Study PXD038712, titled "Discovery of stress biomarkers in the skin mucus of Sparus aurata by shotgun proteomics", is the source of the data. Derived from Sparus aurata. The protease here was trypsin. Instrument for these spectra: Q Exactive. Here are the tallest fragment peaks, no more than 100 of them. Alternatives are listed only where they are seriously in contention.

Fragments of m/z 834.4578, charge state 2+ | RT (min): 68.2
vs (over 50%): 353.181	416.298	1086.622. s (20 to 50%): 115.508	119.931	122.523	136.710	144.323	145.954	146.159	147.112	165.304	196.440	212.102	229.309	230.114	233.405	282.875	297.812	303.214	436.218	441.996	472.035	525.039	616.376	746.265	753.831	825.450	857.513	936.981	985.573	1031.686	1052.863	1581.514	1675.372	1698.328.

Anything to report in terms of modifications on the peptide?
Yes, the peptide bears cyclisation to pyroglutamate on the N-terminus.

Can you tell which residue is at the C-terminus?
It is lysine (K).

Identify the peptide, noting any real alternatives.
(pyro)-QIQTQTQQLAELRK [99%]

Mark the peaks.
147.112 y1, 212.102 int QT-18, 230.114 int QT, 303.214 y2, 353.181 b3, 416.298 y3, 436.218 b4-18, 616.376 y5, 825.450 precursor-18^2+, 857.513 y7, 985.573 y8, 1086.622 y9

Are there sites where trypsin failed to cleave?
1 left uncut: after R13.

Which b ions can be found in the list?
b3.